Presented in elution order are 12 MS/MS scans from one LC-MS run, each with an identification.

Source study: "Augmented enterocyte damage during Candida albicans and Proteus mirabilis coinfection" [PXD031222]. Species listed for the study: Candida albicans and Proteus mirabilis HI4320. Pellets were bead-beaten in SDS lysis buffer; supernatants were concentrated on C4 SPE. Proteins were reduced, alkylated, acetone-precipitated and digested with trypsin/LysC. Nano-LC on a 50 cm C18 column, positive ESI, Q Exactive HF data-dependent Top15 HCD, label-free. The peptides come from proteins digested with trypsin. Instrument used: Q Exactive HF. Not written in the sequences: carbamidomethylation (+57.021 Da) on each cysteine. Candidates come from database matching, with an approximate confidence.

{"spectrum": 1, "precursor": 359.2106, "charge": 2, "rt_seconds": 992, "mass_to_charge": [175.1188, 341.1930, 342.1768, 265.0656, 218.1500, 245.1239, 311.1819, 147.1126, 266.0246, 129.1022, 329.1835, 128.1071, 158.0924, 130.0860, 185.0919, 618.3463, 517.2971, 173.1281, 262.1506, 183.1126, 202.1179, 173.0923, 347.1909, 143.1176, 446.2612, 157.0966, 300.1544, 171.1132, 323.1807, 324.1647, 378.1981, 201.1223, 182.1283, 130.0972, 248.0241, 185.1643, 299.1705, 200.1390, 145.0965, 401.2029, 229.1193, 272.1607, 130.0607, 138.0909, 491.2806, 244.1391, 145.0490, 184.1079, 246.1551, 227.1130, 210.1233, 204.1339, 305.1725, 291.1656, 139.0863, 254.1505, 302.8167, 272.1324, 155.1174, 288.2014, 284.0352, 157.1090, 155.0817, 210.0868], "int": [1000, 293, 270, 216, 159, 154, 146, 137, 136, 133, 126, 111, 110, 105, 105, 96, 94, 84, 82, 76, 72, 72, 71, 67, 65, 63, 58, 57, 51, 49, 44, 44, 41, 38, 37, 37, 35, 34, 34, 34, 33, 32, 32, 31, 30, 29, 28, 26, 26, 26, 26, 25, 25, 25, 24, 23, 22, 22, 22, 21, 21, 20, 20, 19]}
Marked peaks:
mz,ion
129.1022,y(1)-H2O
130.0860,y(1)-NH3
147.1126,y(1)
173.1281,a(2)
183.1126,b(2)-H2O
200.1390,y(2)-H2O
201.1223,b(2)
218.1500,y(2)
254.1505,b(3)-H2O
272.1607,b(3)
300.1544,int. AVE
329.1835,y(3)-H2O
347.1909,y(3)
401.2029,int. TAVE
446.2612,y(4)
517.2971,y(5)
618.3463,y(6)
Sequence: VTAVEAK
P(correct): 99%
Modified residues: none; Precursor mass error: -0.3 ppm; Intensity explained: 26%; Bond coverage: 6 of 6; Neutral mass: 716.407 Da

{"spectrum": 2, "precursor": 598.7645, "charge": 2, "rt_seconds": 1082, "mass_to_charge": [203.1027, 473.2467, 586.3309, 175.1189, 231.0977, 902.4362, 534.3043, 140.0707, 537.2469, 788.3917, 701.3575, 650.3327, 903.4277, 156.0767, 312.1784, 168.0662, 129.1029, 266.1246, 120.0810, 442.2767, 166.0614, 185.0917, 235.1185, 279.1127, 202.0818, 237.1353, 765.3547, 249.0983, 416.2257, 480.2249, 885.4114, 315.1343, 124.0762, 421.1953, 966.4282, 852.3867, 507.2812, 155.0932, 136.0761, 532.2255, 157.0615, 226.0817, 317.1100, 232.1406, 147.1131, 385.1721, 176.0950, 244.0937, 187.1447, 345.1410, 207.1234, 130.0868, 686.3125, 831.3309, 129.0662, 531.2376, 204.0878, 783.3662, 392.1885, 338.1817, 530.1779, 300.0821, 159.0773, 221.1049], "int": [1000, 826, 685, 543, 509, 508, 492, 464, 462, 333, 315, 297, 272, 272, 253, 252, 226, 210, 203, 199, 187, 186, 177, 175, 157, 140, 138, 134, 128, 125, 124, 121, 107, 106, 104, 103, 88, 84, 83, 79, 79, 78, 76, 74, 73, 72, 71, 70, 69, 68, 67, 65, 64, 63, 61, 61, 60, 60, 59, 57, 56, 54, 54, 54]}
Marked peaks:
mz,ion
175.1189,y(1)
203.1027,a(2)
231.0977,b(2)
317.1100,int. NSD
345.1410,b(3)
416.2257,y(4)-CH4SO
473.2467,y(5)-CH4SO
480.2249,y(4)
530.1779,b(5)-NH3
537.2469,y(5)
586.3309,y(6)-CH4SO
650.3327,y(6)
701.3575,y(7)-CH4SO
765.3547,y(7)
788.3917,y(8)-CH4SO
852.3867,y(8)
902.4362,y(9)-CH4SO
966.4282,y(9)
Sequence: TENSDLGGTM(+15.99)R
P(correct): 99%
Modified residues: oxidation on M10; Precursor mass error: +0.4 ppm; Intensity explained: 50%; Bond coverage: 7 of 10; Neutral mass: 1195.514 Da

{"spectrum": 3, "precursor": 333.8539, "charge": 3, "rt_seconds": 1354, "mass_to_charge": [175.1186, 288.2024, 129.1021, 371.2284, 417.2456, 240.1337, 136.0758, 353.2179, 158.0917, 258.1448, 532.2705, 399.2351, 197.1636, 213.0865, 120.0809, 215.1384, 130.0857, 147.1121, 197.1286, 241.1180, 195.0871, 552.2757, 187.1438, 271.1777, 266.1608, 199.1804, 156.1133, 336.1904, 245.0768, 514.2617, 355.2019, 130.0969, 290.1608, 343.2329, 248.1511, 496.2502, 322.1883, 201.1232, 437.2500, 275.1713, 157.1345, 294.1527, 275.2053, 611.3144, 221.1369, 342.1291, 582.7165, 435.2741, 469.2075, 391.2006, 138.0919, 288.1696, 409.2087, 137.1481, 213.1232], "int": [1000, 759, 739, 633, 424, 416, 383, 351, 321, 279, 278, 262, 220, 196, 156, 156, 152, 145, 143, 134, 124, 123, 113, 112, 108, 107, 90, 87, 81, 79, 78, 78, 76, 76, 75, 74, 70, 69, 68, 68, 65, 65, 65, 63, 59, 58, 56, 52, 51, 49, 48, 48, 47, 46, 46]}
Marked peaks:
mz,ion
158.0917,y(1)-NH3
175.1186,y(1)
213.0865,int. PD
240.1337,b(2)-H2O
241.1180,b(2)-NH3
245.0768,int. DE
258.1448,b(2)
271.1777,y(2)-NH3
288.2024,y(2)
342.1291,int. PDE
343.2329,a(3)
353.2179,b(3)-H2O
371.2284,b(3)
399.2351,y(3)-H2O
417.2456,y(3)
514.2617,y(4)-H2O
532.2705,y(4)
611.3144,y(5)-H2O
Sequence: KEIPDELR
P(correct): 99%
Modified residues: none; Precursor mass error: +0.2 ppm; Intensity explained: 57%; Bond coverage: 6 of 7; Neutral mass: 998.540 Da

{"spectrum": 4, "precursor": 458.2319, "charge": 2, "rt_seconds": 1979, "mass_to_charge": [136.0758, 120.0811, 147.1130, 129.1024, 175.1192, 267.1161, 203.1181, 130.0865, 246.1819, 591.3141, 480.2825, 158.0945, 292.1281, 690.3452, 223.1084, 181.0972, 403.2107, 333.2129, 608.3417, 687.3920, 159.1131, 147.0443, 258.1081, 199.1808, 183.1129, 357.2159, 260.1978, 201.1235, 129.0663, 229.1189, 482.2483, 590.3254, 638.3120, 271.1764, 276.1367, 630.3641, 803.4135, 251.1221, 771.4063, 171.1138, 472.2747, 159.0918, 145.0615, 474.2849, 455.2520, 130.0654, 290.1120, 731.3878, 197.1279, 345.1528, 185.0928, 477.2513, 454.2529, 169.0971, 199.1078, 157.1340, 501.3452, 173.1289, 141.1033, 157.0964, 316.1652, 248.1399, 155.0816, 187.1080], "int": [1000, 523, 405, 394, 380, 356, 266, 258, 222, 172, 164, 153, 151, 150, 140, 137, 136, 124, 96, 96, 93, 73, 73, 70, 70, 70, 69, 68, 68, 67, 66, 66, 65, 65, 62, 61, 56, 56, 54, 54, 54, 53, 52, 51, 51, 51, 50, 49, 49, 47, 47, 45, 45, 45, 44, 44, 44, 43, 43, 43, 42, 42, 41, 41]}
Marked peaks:
mz,ion
120.0811,immonium F
129.1024,y(1)-H2O
130.0865,y(1)-NH3
136.0758,immonium Y
145.0615,b(2)
147.1130,y(1)
159.1131,int. SV-CO
169.0971,int. SV-H2O
187.1080,int. SV
246.1819,y(2)
248.1399,int. QF-CO
276.1367,int. QF
290.1120,b(3)-H2O
292.1281,int. YQ
333.2129,y(3)
480.2825,y(4)
590.3254,y(5)-H2O
591.3141,y(5)-NH3
608.3417,y(5)
771.4063,y(6)
Sequence: GSYQFSVK
P(correct): 99%
Modified residues: none; Precursor mass error: -0.6 ppm; Intensity explained: 52%; Bond coverage: 6 of 7; Neutral mass: 914.449 Da

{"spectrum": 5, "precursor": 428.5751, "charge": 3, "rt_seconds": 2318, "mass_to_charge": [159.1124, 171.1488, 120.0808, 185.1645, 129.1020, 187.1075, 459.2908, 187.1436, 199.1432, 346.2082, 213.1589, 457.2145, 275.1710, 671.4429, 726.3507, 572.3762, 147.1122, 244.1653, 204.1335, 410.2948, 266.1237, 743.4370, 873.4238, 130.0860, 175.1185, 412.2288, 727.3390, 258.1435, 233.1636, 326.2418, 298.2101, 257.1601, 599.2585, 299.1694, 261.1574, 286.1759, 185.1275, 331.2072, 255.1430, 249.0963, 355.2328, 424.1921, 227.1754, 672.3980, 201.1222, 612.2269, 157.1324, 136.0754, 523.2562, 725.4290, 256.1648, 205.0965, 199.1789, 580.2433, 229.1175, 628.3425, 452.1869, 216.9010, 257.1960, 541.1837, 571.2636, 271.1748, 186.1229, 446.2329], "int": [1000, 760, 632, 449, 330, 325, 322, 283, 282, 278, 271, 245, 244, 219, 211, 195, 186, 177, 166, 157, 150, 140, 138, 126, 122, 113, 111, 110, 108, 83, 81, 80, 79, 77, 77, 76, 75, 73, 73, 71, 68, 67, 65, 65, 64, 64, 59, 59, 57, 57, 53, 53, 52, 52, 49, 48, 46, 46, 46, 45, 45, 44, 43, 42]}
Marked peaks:
mz,ion
120.0808,immonium F
129.1020,y(1)-H2O
130.0860,y(1)-NH3
147.1122,y(1)
171.1488,a(2)
199.1432,b(2)
257.1601,y(2)-H2O
258.1435,y(2)-NH3
275.1710,y(2)
298.2101,b(3)
412.2288,y(3)
452.1869,int. GEQH
523.2562,y(4)-NH3
726.3507,y(6)
873.4238,y(7)
Sequence: VVVLFGEQHQK
P(correct): 99%
Modified residues: none; Precursor mass error: +0.1 ppm; Intensity explained: 34%; Bond coverage: 7 of 10; Neutral mass: 1282.703 Da
Another precursor seems to contribute: SVVILAAGK (2+, m/z 429.28): b(2) 187.1075, y(2) 204.1335, b(3) 286.1759, y(4) 346.2082, y(5) 459.2908, y(6) 572.3762, y(7) 671.4429

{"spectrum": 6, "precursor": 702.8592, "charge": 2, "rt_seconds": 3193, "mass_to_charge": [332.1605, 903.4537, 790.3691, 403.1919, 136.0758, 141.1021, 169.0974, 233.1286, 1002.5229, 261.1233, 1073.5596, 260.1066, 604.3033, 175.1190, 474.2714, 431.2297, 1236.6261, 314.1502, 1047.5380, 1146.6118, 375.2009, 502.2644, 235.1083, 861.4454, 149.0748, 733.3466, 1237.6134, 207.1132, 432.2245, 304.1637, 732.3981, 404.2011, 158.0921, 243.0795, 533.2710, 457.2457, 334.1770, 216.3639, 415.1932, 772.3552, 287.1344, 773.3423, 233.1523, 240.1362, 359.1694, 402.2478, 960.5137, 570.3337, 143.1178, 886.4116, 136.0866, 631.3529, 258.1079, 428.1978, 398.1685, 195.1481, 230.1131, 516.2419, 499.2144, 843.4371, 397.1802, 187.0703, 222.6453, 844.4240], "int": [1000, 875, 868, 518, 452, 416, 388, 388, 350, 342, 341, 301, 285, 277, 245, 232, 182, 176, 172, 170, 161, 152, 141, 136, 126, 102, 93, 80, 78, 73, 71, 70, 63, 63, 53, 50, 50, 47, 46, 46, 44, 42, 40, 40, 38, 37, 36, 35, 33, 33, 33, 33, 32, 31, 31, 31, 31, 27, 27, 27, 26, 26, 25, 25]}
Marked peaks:
mz,ion
136.0758,immonium Y
141.1021,a(2)
158.0921,y(1)-NH3
169.0974,b(2)
175.1190,y(1)
187.0703,int. GE
207.1132,int. YA-CO
230.1131,int. TQ
233.1286,int. PY-CO
235.1083,int. YA
258.1079,int. QE
261.1233,int. PY
287.1344,y(2)-NH3
304.1637,y(2)
314.1502,b(3)-H2O
332.1605,b(3)
334.1770,int. YAV
375.2009,a(4)
403.1919,b(4)
415.1932,y(3)-NH3
431.2297,int. PYAV
432.2245,y(3)
474.2714,a(5)
502.2644,b(5)
516.2419,y(4)-NH3
533.2710,y(4)
604.3033,y(5)
733.3466,y(6)
772.3552,y(7)-H2O
773.3423,y(7)-NH3
790.3691,y(7)
903.4537,y(8)
1002.5229,y(9)
1073.5596,y(10)
1236.6261,y(11)
Sequence: APYAVIGEATQER
P(correct): 99%
Modified residues: none; Precursor mass error: -0.5 ppm; Intensity explained: 82%; Bond coverage: 11 of 12; Neutral mass: 1403.704 Da
Another precursor seems to contribute: MQVSVETTQGLGR (2+, m/z 703.36): b(2) 260.1066, y(4) 402.2478, y(6) 631.3529, y(7) 732.3981, y(8) 861.4454, y(9) 960.5137, y(10) 1047.5380, y(11) 1146.6118

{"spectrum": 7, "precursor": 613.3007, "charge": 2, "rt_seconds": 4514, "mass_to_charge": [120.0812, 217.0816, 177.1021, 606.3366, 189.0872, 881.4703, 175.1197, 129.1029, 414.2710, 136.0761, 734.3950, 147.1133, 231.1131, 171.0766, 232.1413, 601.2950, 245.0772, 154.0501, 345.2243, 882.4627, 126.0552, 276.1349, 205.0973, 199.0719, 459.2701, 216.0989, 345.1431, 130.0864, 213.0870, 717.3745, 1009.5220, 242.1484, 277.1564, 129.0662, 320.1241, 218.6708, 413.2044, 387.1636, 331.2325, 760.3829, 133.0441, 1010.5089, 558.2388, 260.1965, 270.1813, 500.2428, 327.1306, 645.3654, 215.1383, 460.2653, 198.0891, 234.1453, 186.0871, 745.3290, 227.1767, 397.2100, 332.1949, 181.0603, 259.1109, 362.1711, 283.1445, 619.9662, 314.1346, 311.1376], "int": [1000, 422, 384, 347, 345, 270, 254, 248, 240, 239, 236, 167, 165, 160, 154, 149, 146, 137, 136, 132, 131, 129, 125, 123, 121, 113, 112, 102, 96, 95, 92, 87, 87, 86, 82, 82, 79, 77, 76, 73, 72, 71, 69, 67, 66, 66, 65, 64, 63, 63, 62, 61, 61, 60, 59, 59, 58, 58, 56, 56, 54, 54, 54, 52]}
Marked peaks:
mz,ion
120.0812,immonium F
175.1197,y(1)
189.0872,a(2)
199.0719,b(2)-H2O
217.0816,b(2)
232.1413,y(2)
276.1349,int. QF
327.1306,b(3)-H2O
345.1431,b(3)
345.2243,y(3)
459.2701,y(4)
606.3366,y(5)
717.3745,y(6)-NH3
734.3950,y(6)
881.4703,y(7)
1009.5220,y(8)
Sequence: SEQFQFNIGR
P(correct): 99%
Modified residues: none; Precursor mass error: -1.5 ppm; Intensity explained: 44%; Bond coverage: 8 of 9; Neutral mass: 1224.587 Da

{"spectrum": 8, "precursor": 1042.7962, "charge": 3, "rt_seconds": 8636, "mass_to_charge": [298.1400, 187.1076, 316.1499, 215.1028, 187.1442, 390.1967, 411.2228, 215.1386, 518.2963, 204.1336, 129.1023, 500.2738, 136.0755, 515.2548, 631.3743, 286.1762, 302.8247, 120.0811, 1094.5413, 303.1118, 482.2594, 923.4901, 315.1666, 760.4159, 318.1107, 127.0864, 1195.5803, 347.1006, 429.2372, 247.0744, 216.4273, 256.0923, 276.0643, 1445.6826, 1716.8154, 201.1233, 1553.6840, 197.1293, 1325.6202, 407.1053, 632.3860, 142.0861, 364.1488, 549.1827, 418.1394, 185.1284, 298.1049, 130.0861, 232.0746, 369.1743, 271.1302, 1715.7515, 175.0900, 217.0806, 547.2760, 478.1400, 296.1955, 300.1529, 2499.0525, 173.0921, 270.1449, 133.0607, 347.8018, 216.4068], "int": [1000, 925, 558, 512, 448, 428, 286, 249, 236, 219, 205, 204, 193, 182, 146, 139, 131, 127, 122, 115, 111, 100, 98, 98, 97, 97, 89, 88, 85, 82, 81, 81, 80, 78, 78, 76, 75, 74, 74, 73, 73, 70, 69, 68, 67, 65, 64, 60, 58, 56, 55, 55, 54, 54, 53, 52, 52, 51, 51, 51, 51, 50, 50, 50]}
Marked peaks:
mz,ion
120.0811,immonium F
129.1023,y(1)-H2O
130.0861,y(1)-NH3
136.0755,immonium Y
185.1284,int. LA
187.1076,a(2)
187.1442,int. TL-CO
197.1293,int. TL-H2O
201.1233,int. VT
204.1336,y(2)
215.1028,b(2)
215.1386,int. TL
217.0806,int. SE
232.0746,int. CA
247.0744,int. MD
276.0643,int. DC
286.1762,int. TLA
298.1400,b(3)-H2O
303.1118,int. CAA
315.1666,y(3)-H2O
316.1499,b(3)
318.1107,int. AMD
347.1006,int. DCA
364.1488,int. SEF
390.1967,y(4)
407.1053,int. MDC
411.2228,b(4)-H2O
418.1394,int. DCAA
429.2372,b(4)
478.1400,int. AMDC
482.2594,b(5)-H2O
500.2738,b(5)
518.2963,y(5)
631.3743,y(6)
760.4159,y(7)
923.4901,y(8)
1094.5413,y(10)
1195.5803,y(11)
Sequence: DVTLAMDCAASEFYNNETGNYELKGEGK
P(correct): 90%
Modified residues: only the fixed ones; Precursor mass error: +2.4 ppm; Intensity explained: 81%; Bond coverage: 12 of 27; Neutral mass: 3125.367 Da

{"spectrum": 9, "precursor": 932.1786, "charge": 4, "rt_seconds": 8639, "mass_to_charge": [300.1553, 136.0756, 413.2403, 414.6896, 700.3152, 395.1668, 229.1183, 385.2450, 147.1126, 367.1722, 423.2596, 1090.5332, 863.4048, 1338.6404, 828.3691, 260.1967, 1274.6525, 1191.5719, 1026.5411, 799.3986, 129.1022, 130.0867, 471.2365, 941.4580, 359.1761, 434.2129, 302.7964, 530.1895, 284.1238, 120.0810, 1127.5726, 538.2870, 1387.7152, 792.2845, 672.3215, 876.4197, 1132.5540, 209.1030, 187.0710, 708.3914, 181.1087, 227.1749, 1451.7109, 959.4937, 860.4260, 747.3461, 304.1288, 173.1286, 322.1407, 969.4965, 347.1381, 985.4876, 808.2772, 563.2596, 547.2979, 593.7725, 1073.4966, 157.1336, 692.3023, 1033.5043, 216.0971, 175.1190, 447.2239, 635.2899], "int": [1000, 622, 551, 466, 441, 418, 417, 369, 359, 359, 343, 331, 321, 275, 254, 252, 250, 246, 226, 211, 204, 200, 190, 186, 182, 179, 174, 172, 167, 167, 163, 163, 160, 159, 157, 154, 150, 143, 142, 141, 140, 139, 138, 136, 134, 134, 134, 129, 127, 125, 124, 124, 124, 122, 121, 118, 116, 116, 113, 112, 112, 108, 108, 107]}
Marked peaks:
mz,ion
120.0810,immonium F
129.1022,y(1)-H2O
130.0867,y(1)-NH3
136.0756,immonium Y
147.1126,y(1)
187.0710,b(2)
260.1967,y(2)
304.1288,int. GYT-H2O
322.1407,int. GYT
347.1381,int. MNT
359.1761,int. LMN
367.1722,a(4)
395.1668,b(4)
414.6896,b(8)(2+)
423.2596,y(3)
434.2129,int. PAHQ
471.2365,b(9)(2+)
538.2870,y(4)
547.2979,int. PAHQL
563.2596,b(6)
593.7725,b(11)(2+)
635.2899,b(12)-H2O(2+)
672.3215,a(7)
700.3152,b(7)
708.3914,y(6)
828.3691,b(8)
941.4580,b(9)
Sequence: GEAHPAHQLMNTMGYTVGNFGNHEFNYGLDYLK
P(correct): 90%
Modified residues: none; Precursor mass error: +0.7 ppm; Intensity explained: 45%; Bond coverage: 12 of 32; Neutral mass: 3724.685 Da
Another precursor seems to contribute: LDAIIFTGGIGENAAM(+15.99)VR (2+, m/z 932.49): y(1) 175.1190, b(2) 229.1183, b(3) 300.1553, b(4) 413.2403, y(8) 863.4048, y(10) 1033.5043, y(11) 1090.5332, y(12) 1191.5719, y(13) 1338.6404

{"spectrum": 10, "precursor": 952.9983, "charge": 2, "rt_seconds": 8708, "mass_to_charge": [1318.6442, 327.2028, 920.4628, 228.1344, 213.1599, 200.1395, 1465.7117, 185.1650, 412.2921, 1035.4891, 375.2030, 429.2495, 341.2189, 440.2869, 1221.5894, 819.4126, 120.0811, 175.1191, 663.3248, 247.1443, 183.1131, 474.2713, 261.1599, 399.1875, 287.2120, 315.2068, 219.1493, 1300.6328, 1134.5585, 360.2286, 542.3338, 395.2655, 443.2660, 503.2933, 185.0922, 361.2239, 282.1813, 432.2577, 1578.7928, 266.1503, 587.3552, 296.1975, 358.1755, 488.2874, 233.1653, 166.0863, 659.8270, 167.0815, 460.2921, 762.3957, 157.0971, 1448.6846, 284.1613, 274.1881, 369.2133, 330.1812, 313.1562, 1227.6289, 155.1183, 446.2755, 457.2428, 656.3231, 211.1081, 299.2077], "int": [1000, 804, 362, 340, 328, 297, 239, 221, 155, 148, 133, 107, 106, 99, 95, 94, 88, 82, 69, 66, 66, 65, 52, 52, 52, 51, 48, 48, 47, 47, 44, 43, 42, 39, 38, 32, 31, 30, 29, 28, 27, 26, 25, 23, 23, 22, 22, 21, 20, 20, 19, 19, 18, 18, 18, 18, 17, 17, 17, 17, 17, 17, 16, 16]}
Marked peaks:
mz,ion
120.0811,immonium F
157.0971,int. GV
167.0815,int. PS-H2O
175.1191,y(1)
185.0922,int. PS
185.1650,a(2)
200.1395,int. LN-CO
213.1599,b(2)
228.1344,int. LN
233.1653,int. IF-CO
261.1599,int. IF
266.1503,int. PSV-H2O
274.1881,y(2)
284.1613,int. PSV
299.2077,a(3)
327.2028,b(3)
341.2189,int. LNI
361.2239,y(3)
375.2030,int. NIF
399.1875,int. PSVD
412.2921,a(4)
432.2577,y(4)
440.2869,b(4)
488.2874,int. LNIF
503.2933,y(5)
587.3552,b(5)
659.8270,y(13)(2+)
663.3248,y(6)
762.3957,y(7)
819.4126,y(8)
920.4628,y(9)
1035.4891,y(10)
1134.5585,y(11)
1221.5894,y(12)
1300.6328,y(13)-H2O
1318.6442,y(13)
1448.6846,y(14)-NH3
1465.7117,y(14)
1578.7928,y(15)
Sequence: VLNIFPSVDTGVCAASVR
P(correct): 99%
Modified residues: only the fixed ones; Precursor mass error: -0.3 ppm; Intensity explained: 85%; Bond coverage: 16 of 17; Neutral mass: 1903.982 Da

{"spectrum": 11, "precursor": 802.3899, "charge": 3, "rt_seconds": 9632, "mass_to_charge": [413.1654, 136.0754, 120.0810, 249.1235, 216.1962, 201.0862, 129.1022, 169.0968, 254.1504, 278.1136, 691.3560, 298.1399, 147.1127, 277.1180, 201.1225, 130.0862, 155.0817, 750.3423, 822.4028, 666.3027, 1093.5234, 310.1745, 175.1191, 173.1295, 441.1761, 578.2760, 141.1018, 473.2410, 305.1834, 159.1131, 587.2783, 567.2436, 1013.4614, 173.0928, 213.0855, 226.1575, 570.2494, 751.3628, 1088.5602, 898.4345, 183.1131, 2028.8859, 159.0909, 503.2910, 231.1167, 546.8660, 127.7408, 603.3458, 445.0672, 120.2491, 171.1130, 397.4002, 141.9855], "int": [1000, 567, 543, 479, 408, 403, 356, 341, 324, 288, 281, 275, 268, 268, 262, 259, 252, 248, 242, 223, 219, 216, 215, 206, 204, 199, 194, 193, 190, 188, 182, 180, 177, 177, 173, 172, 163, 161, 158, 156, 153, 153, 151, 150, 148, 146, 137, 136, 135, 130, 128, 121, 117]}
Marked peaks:
mz,ion
120.0810,immonium F
129.1022,y(1)-H2O
130.0862,y(1)-NH3
136.0754,immonium Y
147.1127,y(1)
249.1235,a(2)
254.1504,int. PGV
277.1180,b(2)
298.1399,int. PAE
310.1745,y(2)
413.1654,int. PAED
441.1761,int. YNY
473.2410,y(3)
567.2436,int. PAEDPG
570.2494,y(4)-NH3
587.2783,y(4)
750.3423,y(5)
1013.4614,b(10)
1093.5234,y(8)
Sequence: EFAPAEDPGVISVTEIYNYYK
P(correct): 90%
Modified residues: none; Precursor mass error: +0.2 ppm; Intensity explained: 48%; Bond coverage: 8 of 20; Neutral mass: 2404.148 Da

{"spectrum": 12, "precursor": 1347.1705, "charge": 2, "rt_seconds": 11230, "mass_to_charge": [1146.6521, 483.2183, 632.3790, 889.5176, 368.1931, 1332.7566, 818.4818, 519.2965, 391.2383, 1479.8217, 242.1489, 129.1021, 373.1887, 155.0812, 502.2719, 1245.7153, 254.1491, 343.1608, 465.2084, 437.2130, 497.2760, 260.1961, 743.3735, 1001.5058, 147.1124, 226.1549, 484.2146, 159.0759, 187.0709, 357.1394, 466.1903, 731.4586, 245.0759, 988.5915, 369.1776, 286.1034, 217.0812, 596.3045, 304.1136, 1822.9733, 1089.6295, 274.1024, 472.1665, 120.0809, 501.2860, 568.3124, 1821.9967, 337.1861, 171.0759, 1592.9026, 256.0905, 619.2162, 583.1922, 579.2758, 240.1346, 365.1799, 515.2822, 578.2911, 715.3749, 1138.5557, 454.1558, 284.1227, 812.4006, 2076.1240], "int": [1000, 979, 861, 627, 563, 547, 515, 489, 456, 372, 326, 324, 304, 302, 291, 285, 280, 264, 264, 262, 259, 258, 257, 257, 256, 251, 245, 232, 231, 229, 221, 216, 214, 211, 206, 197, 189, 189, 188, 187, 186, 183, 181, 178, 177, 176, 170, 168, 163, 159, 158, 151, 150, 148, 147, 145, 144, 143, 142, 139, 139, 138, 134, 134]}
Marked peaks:
mz,ion
120.0809,immonium F
129.1021,y(1)-H2O
147.1124,y(1)
155.0812,int. PG
159.0759,a(2)
187.0709,b(2)
217.0812,int. TD
242.1489,int. LQ
245.0759,int. DE
254.1491,int. PGV
256.0905,b(3)-H2O
260.1961,y(2)
274.1024,b(3)
284.1227,int. EPG
286.1034,int. STD-H2O
304.1136,int. STD
343.1608,int. NDL
357.1394,b(4)-H2O
368.1931,int. PGVN
373.1887,int. LQM
391.2383,y(3)
472.1665,b(5)-H2O
483.2183,int. PGVND
501.2860,y(4)-H2O
502.2719,y(4)-NH3
519.2965,y(4)
596.3045,int. PGVNDL
619.2162,b(6)
632.3790,y(5)
818.4818,y(7)
889.5176,y(8)
988.5915,y(9)
1089.6295,y(10)
1146.6521,y(11)
1245.7153,y(12)
1332.7566,y(13)
1479.8217,y(14)
1592.9026,y(15)
1821.9967,y(17)
Sequence: DASTDEPGVNDLFSVGTVASVLQMLK
P(correct): 99%
Modified residues: none; Precursor mass error: -0.0 ppm; Intensity explained: 73%; Bond coverage: 18 of 25; Neutral mass: 2692.326 Da